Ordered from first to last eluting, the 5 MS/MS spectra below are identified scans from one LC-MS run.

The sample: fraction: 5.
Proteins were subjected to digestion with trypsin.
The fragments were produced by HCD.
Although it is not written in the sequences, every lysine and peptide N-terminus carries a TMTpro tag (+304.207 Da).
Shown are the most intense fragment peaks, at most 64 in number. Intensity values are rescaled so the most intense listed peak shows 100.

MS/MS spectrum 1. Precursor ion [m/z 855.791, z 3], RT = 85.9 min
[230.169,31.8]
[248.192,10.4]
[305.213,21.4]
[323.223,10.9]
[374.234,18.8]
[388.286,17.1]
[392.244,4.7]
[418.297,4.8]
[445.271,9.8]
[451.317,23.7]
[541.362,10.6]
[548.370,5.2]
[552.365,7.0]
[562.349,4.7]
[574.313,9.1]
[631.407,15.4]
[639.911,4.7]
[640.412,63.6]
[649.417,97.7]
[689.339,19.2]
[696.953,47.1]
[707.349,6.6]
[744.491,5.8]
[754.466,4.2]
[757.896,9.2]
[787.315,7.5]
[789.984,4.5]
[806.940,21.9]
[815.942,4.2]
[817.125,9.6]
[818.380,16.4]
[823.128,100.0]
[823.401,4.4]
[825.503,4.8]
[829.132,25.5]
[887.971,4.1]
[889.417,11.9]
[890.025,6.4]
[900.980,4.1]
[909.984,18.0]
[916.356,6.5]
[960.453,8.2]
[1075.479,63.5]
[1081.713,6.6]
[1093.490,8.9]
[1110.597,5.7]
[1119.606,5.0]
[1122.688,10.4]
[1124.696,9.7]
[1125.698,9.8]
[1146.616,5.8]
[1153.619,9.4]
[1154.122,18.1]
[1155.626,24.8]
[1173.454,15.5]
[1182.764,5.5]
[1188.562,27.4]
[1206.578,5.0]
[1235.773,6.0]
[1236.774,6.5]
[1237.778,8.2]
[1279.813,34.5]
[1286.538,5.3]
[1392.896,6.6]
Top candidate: S[Phospho]AEDEAADLPTKPTK
Confidence in the match: 0.90
Other possibilities: none
Modifications: phosphorylation on S1 | Share of listed intensity explained: 67% | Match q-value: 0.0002 | Measured neutral mass: 2564.351 Da
Explained peaks:
[230.169,31.8] n/a
[248.192,10.4] n/a
[305.213,21.4] whole tag
[323.223,10.9] n/a
[374.234,18.8] n/a
[388.286,17.1] n/a
[392.244,4.7] n/a
[418.297,4.8] n/a
[445.271,9.8] b2-H3PO4
[451.317,23.7] y1
[541.362,10.6] y4^2
[548.370,5.2] n/a
[552.365,7.0] y2
[562.349,4.7] n/a
[574.313,9.1] b3-H3PO4
[631.407,15.4] y3-H2O
[639.911,4.7] n/a
[640.412,63.6] y6^2
[649.417,97.7] y3
[689.339,19.2] b4-H3PO4
[696.953,47.1] y7^2
[707.349,6.6] n/a
[744.491,5.8] int LPTK
[754.466,4.2] y8^2
[757.896,9.2] n/a
[787.315,7.5] b4
[789.984,4.5] y9^2
[806.940,21.9] n/a
[815.942,4.2] n/a
[817.125,9.6] n/a
[818.380,16.4] b5-H3PO4
[823.128,100.0] prec-H3PO4^3
[823.401,4.4] n/a
[825.503,4.8] y10^2
[829.132,25.5] n/a
[887.971,4.1] n/a
[889.417,11.9] b6-H3PO4
[890.025,6.4] y11^2
[900.980,4.1] n/a
[909.984,18.0] b12-H3PO4^2
[916.356,6.5] b5
[960.453,8.2] b7-H3PO4
[1075.479,63.5] b8-H3PO4
[1081.713,6.6] y4
[1093.490,8.9] n/a
[1110.597,5.7] n/a
[1119.606,5.0] n/a
[1122.688,10.4] n/a
[1124.696,9.7] n/a
[1125.698,9.8] n/a
[1146.616,5.8] n/a
[1153.619,9.4] n/a
[1154.122,18.1] n/a
[1155.626,24.8] n/a
[1173.454,15.5] b8
[1182.764,5.5] y5
[1188.562,27.4] b9-H3PO4
[1206.578,5.0] n/a
[1235.773,6.0] n/a
[1236.774,6.5] n/a
[1237.778,8.2] n/a
[1279.813,34.5] y6
[1286.538,5.3] b9
[1392.896,6.6] y7

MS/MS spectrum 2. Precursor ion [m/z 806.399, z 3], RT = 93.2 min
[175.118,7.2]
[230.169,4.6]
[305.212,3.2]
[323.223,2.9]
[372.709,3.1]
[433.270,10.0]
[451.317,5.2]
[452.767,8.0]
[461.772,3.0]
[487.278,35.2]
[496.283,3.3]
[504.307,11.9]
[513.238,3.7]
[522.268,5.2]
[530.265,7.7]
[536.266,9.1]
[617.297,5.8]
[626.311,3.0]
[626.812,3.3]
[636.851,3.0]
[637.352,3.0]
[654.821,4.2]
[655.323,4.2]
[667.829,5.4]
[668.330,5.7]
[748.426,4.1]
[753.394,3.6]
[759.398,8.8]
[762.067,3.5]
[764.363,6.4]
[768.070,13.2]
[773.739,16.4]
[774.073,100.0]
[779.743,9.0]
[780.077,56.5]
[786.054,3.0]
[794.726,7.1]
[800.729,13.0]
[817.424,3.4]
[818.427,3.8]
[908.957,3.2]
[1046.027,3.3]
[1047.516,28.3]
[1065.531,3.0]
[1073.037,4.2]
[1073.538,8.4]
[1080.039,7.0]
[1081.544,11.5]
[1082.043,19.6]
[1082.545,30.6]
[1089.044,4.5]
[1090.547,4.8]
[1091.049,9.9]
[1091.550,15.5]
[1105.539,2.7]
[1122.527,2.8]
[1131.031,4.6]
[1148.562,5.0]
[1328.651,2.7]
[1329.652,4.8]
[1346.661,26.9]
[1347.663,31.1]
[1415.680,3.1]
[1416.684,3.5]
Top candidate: QAPFRS[Phospho]PTTPSVFSPSGNR
Confidence in the match: 0.99
Other possibilities: none
Modifications: phosphorylation on S6 | Share of listed intensity explained: 39% | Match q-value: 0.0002 | Measured neutral mass: 2416.175 Da
Explained peaks:
[175.118,7.2] y1
[230.169,4.6] n/a
[305.212,3.2] whole tag
[323.223,2.9] n/a
[372.709,3.1] n/a
[433.270,10.0] b1
[451.317,5.2] n/a
[452.767,8.0] b5^2
[461.772,3.0] n/a
[487.278,35.2] b2-NH3
[496.283,3.3] n/a
[504.307,11.9] b2
[513.238,3.7] y5-NH3
[522.268,5.2] n/a
[530.265,7.7] y5
[536.266,9.1] b6^2
[617.297,5.8] y6
[626.311,3.0] b8-H2O^2
[626.812,3.3] b8-H2O^2 iso1
[636.851,3.0] b9-H3PO4^2
[637.352,3.0] b9-H3PO4^2 iso1
[654.821,4.2] n/a
[655.323,4.2] n/a
[667.829,5.4] n/a
[668.330,5.7] n/a
[748.426,4.1] b4
[753.394,3.6] n/a
[759.398,8.8] n/a
[762.067,3.5] n/a
[764.363,6.4] y7
[768.070,13.2] n/a
[773.739,16.4] prec-H3PO4^3
[774.073,100.0] n/a
[779.743,9.0] n/a
[780.077,56.5] n/a
[786.054,3.0] n/a
[794.726,7.1] n/a
[800.729,13.0] prec-NH3^3
[817.424,3.4] n/a
[818.427,3.8] n/a
[908.957,3.2] n/a
[1046.027,3.3] n/a
[1047.516,28.3] y10
[1065.531,3.0] n/a
[1073.037,4.2] n/a
[1073.538,8.4] n/a
[1080.039,7.0] n/a
[1081.544,11.5] n/a
[1082.043,19.6] n/a
[1082.545,30.6] n/a
[1089.044,4.5] n/a
[1090.547,4.8] n/a
[1091.049,9.9] n/a
[1091.550,15.5] n/a
[1105.539,2.7] n/a
[1122.527,2.8] n/a
[1131.031,4.6] n/a
[1148.562,5.0] y11
[1328.651,2.7] y13-H2O
[1329.652,4.8] n/a
[1346.661,26.9] y13
[1347.663,31.1] y13 iso1
[1415.680,3.1] y14-H3PO4
[1416.684,3.5] y14-H3PO4 iso1

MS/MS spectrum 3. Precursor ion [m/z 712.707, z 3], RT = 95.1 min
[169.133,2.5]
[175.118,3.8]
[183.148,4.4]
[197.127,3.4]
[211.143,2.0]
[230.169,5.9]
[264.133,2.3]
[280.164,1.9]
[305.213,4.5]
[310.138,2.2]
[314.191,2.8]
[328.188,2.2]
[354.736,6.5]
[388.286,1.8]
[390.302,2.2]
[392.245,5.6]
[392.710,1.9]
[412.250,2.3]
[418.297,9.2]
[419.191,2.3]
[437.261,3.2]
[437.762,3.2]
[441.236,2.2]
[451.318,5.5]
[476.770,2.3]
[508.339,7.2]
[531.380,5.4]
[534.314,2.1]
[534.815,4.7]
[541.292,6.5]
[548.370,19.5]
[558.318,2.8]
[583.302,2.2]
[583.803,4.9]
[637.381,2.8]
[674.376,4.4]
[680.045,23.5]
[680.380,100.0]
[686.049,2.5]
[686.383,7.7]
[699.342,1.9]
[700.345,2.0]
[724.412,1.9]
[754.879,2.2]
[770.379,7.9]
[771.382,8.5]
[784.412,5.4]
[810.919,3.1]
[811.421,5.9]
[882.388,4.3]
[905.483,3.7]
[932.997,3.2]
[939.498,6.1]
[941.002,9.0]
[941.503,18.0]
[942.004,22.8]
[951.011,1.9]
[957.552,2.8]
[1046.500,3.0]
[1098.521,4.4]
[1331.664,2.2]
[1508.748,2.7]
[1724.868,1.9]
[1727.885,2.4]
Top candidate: LLLS[Phospho]EDEEDTKR
Confidence in the match: 0.85
Other possibilities: none
Modifications: phosphorylation on S4 | Share of listed intensity explained: 19% | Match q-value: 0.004 | Measured neutral mass: 2135.099 Da
Explained peaks:
[169.133,2.5] n/a
[175.118,3.8] y1
[183.148,4.4] n/a
[197.127,3.4] n/a
[211.143,2.0] n/a
[230.169,5.9] n/a
[264.133,2.3] n/a
[280.164,1.9] n/a
[305.213,4.5] whole tag
[310.138,2.2] n/a
[314.191,2.8] n/a
[328.188,2.2] n/a
[354.736,6.5] y3^2
[388.286,1.8] n/a
[390.302,2.2] a1
[392.245,5.6] n/a
[392.710,1.9] n/a
[412.250,2.3] y4^2
[418.297,9.2] b1
[419.191,2.3] n/a
[437.261,3.2] n/a
[437.762,3.2] n/a
[441.236,2.2] n/a
[451.318,5.5] n/a
[476.770,2.3] y5^2
[508.339,7.2] n/a
[531.380,5.4] b2
[534.314,2.1] n/a
[534.815,4.7] n/a
[541.292,6.5] y6^2
[548.370,19.5] n/a
[558.318,2.8] n/a
[583.302,2.2] n/a
[583.803,4.9] n/a
[637.381,2.8] n/a
[674.376,4.4] n/a
[680.045,23.5] prec-H3PO4^3
[680.380,100.0] n/a
[686.049,2.5] n/a
[686.383,7.7] n/a
[699.342,1.9] n/a
[700.345,2.0] n/a
[724.412,1.9] n/a
[754.879,2.2] n/a
[770.379,7.9] n/a
[771.382,8.5] n/a
[784.412,5.4] n/a
[810.919,3.1] y11-H3PO4^2
[811.421,5.9] y11-H3PO4^2 iso1
[882.388,4.3] n/a
[905.483,3.7] n/a
[932.997,3.2] n/a
[939.498,6.1] n/a
[941.002,9.0] n/a
[941.503,18.0] n/a
[942.004,22.8] n/a
[951.011,1.9] n/a
[957.552,2.8] b6-H3PO4
[1046.500,3.0] n/a
[1098.521,4.4] n/a
[1331.664,2.2] n/a
[1508.748,2.7] n/a
[1724.868,1.9] n/a
[1727.885,2.4] n/a

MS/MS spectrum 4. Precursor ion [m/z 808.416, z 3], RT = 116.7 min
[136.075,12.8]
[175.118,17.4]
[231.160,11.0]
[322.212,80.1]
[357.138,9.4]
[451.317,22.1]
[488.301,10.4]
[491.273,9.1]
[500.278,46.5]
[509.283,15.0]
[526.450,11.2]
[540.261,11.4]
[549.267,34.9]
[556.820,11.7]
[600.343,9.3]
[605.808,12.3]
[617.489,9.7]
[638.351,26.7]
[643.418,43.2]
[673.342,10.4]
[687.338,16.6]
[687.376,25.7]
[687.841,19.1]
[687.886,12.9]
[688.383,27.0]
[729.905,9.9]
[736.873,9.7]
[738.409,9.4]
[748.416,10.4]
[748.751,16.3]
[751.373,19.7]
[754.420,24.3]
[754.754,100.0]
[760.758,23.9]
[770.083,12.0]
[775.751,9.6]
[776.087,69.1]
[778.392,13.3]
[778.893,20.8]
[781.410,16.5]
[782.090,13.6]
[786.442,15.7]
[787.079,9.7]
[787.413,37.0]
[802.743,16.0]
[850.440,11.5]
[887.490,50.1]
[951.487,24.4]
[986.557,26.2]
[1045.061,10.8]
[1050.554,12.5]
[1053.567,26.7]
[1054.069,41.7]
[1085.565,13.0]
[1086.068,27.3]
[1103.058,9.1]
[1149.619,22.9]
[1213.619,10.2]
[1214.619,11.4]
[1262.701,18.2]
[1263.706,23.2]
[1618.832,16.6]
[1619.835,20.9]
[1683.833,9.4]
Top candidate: RLS[Phospho]PGSDIYVTVSSM[Oxidation]ALAR
Confidence in the match: 0.98
Other possibilities: none
Modifications: phosphorylation on S3 and oxidation on M15 | Share of listed intensity explained: 57% | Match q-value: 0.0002 | Measured neutral mass: 2422.226 Da
Explained peaks:
[136.075,12.8] imm(Y)
[175.118,17.4] y1
[231.160,11.0] b1^2
[322.212,80.1] b3-H3PO4^2
[357.138,9.4] int PGSD
[451.317,22.1] n/a
[488.301,10.4] n/a
[491.273,9.1] n/a
[500.278,46.5] b7-H3PO4^2
[509.283,15.0] n/a
[526.450,11.2] n/a
[540.261,11.4] b7-H2O^2
[549.267,34.9] b7^2
[556.820,11.7] b8-H3PO4^2
[600.343,9.3] y6-CH4SO
[605.808,12.3] b8^2
[617.489,9.7] n/a
[638.351,26.7] b9-H3PO4^2
[643.418,43.2] b3-H3PO4
[673.342,10.4] n/a
[687.338,16.6] b9^2
[687.376,25.7] y7-CH4SO
[687.841,19.1] b9^2 iso1
[687.886,12.9] b10-H3PO4^2
[688.383,27.0] n/a
[729.905,9.9] n/a
[736.873,9.7] b10^2
[738.409,9.4] b11-H3PO4^2
[748.416,10.4] n/a
[748.751,16.3] n/a
[751.373,19.7] y7
[754.420,24.3] n/a
[754.754,100.0] n/a
[760.758,23.9] n/a
[770.083,12.0] n/a
[775.751,9.6] prec-H3PO4^3
[776.087,69.1] n/a
[778.392,13.3] b11-H2O^2
[778.893,20.8] b11-H2O^2 iso1
[781.410,16.5] n/a
[782.090,13.6] n/a
[786.442,15.7] y8-CH4SO
[787.079,9.7] prec-CH4SO^3
[787.413,37.0] n/a
[802.743,16.0] prec-NH3^3
[850.440,11.5] y8
[887.490,50.1] y9-CH4SO
[951.487,24.4] y9
[986.557,26.2] y10-CH4SO
[1045.061,10.8] n/a
[1050.554,12.5] y10
[1053.567,26.7] n/a
[1054.069,41.7] n/a
[1085.565,13.0] n/a
[1086.068,27.3] n/a
[1103.058,9.1] n/a
[1149.619,22.9] y11-CH4SO
[1213.619,10.2] y11
[1214.619,11.4] y11 iso1
[1262.701,18.2] y12-CH4SO
[1263.706,23.2] y12-CH4SO iso1
[1618.832,16.6] y16-CH4SO
[1619.835,20.9] y16-CH4SO iso1
[1683.833,9.4] n/a

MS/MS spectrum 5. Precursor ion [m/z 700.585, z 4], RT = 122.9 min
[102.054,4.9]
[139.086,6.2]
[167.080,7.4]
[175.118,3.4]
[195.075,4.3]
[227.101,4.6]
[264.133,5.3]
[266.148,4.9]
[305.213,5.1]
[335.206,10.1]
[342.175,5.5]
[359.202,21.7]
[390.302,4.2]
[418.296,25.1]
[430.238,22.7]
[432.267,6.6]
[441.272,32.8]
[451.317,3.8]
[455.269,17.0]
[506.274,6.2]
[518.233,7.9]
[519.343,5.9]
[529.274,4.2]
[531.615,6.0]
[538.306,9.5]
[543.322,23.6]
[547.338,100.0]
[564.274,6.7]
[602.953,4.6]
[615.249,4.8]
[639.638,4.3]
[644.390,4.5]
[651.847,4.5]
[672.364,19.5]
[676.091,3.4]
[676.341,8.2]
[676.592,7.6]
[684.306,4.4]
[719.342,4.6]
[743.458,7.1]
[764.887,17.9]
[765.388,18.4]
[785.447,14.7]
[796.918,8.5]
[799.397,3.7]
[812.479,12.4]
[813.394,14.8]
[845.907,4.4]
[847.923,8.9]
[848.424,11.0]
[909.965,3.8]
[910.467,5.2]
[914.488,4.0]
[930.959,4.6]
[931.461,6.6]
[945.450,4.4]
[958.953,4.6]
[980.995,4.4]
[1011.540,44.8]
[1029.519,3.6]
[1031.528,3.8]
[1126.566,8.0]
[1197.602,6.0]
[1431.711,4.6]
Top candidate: LEPVS[Phospho]PPS[Phospho]PPHADPELELAPSR
Confidence in the match: 0.99
Other possibilities: none
Modifications: phosphorylation on S5 and phosphorylation on S8 | Share of listed intensity explained: 68% | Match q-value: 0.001 | Measured neutral mass: 2798.311 Da
Explained peaks:
[102.054,4.9] imm(E)
[139.086,6.2] n/a
[167.080,7.4] n/a
[175.118,3.4] y1
[195.075,4.3] n/a
[227.101,4.6] int EP
[264.133,5.3] n/a
[266.148,4.9] n/a
[305.213,5.1] whole tag
[335.206,10.1] n/a
[342.175,5.5] y3-NH3
[359.202,21.7] y3
[390.302,4.2] a1
[418.296,25.1] b1
[430.238,22.7] y4
[432.267,6.6] n/a
[441.272,32.8] n/a
[451.317,3.8] n/a
[455.269,17.0] n/a
[506.274,6.2] y9^2
[518.233,7.9] int PPHAD
[519.343,5.9] a2
[529.274,4.2] n/a
[531.615,6.0] n/a
[538.306,9.5] n/a
[543.322,23.6] y5
[547.338,100.0] b2
[564.274,6.7] n/a
[602.953,4.6] n/a
[615.249,4.8] n/a
[639.638,4.3] n/a
[644.390,4.5] b3
[651.847,4.5] n/a
[672.364,19.5] y6
[676.091,3.4] prec-H3PO4^4
[676.341,8.2] prec-H3PO4^4 iso1
[676.592,7.6] prec-H3PO4^4 iso2
[684.306,4.4] n/a
[719.342,4.6] n/a
[743.458,7.1] b4
[764.887,17.9] y14^2
[765.388,18.4] y14^2 iso1
[785.447,14.7] y7
[796.918,8.5] n/a
[799.397,3.7] y15-H3PO4^2
[812.479,12.4] b5-H3PO4
[813.394,14.8] n/a
[845.907,4.4] b13-H3PO4^2
[847.923,8.9] y16-H3PO4^2
[848.424,11.0] y16-H3PO4^2 iso1
[909.965,3.8] n/a
[910.467,5.2] n/a
[914.488,4.0] y8
[930.959,4.6] n/a
[931.461,6.6] n/a
[945.450,4.4] n/a
[958.953,4.6] b15-H3PO4^2
[980.995,4.4] n/a
[1011.540,44.8] y9
[1029.519,3.6] n/a
[1031.528,3.8] n/a
[1126.566,8.0] y10
[1197.602,6.0] y11
[1431.711,4.6] y13